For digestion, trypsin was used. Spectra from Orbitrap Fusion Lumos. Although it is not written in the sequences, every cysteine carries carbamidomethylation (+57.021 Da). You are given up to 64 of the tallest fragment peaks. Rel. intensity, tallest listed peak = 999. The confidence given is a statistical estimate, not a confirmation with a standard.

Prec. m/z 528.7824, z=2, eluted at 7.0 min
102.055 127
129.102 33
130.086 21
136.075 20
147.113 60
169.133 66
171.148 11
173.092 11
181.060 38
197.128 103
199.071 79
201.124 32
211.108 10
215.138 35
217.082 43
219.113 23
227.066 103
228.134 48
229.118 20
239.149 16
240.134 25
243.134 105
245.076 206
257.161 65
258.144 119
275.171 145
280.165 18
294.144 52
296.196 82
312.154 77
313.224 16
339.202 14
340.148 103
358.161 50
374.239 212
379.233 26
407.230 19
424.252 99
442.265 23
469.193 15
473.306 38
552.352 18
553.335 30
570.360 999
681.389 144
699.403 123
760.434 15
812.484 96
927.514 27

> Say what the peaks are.
y1 +K: 147.113
y2 +Q: 275.171
y3 +V: 374.239
y4 +V: 473.306
y5 +P: 570.360
y6 +E: 699.403
y7 +L: 812.484
y8 +D: 927.514
b2 +ED: 245.076
b3 +L: 358.161
y1-H2O: 129.102
y1-NH3: 130.086
y2-H2O: 257.161
y2-NH3: 258.144
y5-NH3: 553.335
y6-H2O: 681.389
b2-H2O: 227.066
b3-H2O: 340.148
b4-H2O: 469.193
a1: 102.055
a2: 217.082
int(PV-CO): 169.133
int(PV): 197.128
int(DL-CO): 201.124
int(LE-CO): 215.138
int(VQ): 228.134
int(DL): 229.118
int(LE): 243.134
int(PVV): 296.196
int(PVVQ): 424.252

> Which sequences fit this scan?
1. EDLEPVVQK, 0.99

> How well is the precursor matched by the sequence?
Computed m/z 528.7822, giving +0.3 ppm error.

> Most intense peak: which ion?
Peak at m/z 570.360, assigned y5: the last 5 residues (PVVQK), charge 1+.